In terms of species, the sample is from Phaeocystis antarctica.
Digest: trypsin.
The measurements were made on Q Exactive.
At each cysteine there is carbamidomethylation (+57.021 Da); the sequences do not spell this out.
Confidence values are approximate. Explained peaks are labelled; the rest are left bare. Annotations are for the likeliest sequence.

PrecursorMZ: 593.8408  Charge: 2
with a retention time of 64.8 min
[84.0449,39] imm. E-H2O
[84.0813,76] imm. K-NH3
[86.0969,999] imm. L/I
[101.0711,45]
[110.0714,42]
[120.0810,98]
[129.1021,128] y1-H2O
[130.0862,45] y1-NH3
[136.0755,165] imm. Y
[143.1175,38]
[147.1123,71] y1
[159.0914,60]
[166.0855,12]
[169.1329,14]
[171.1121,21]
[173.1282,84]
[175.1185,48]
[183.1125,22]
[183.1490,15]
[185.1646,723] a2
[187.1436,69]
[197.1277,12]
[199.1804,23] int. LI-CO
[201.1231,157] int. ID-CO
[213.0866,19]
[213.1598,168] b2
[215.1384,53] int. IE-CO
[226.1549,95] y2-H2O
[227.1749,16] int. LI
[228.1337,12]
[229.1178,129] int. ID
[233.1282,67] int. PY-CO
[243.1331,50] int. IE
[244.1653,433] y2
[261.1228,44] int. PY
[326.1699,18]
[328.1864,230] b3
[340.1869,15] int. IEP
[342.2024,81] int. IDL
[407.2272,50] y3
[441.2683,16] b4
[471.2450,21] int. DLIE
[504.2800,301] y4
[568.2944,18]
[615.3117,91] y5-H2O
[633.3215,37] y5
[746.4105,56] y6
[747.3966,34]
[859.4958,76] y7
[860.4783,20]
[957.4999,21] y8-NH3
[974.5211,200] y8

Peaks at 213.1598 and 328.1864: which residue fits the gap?
Difference 115.0266, in line with aspartate (D) (residue mass 115.0269).

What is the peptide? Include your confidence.
VIDLIEPYPK (confidence 99%)